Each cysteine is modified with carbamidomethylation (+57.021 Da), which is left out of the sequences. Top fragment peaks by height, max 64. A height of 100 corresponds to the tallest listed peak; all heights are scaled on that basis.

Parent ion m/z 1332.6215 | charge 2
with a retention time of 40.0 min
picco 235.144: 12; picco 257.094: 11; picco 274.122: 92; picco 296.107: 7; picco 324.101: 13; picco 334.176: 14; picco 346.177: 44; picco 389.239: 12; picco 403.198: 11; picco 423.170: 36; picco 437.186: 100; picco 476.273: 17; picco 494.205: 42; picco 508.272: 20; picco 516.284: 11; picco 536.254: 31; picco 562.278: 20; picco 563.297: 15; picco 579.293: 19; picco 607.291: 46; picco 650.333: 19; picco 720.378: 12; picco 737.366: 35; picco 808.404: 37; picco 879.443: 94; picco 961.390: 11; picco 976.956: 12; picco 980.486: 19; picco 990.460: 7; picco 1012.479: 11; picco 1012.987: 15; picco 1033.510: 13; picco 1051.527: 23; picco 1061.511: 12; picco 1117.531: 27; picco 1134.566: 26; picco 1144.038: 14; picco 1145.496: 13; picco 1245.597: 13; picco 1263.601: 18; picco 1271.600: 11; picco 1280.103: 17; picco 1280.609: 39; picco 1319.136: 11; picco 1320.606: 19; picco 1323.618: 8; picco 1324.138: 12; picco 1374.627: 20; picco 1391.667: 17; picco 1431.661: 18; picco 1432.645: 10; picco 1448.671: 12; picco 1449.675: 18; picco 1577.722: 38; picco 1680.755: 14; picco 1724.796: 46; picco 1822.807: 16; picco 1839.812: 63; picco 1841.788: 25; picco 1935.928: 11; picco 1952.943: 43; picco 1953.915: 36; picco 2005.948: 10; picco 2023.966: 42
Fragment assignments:
- int(YVA), 334.176
- y(3), 389.239
- int(CYV), 423.170
- int(LCY), 437.186
- y(4), 476.273
- int(CYVA), 494.205
- int(LCYV), 536.254
- y(5), 563.297
- y(6), 650.333
- y(7), 737.366
- y(8), 808.404
- y(9), 879.443
- y(10), 980.486
- y(11)-H2O, 1033.510
- y(11), 1051.527
- prec-H2O 2+, 1323.618
- b(16)-NH3, 1839.812
Candidate sequences:
1. KLCYVALDFENEMATAASSSSLEK (strong)
Mods: only the fixed ones
Formula: C114H182N28O41S2
Precursor error: -6.5 ppm
Explained intensity: 37%
Bonds covered: 9 of 23
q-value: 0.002
Measured neutral mass: 2663.228 Da
Cleavage: one end was not made by the enzyme
Order not shown by the fragments: K1-M13, L22-K24

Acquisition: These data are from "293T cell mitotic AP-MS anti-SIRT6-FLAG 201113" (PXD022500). The analysed material came from Homo sapiens. Digestion protease: trypsin. Acquisition: HCD on Q Exactive HF.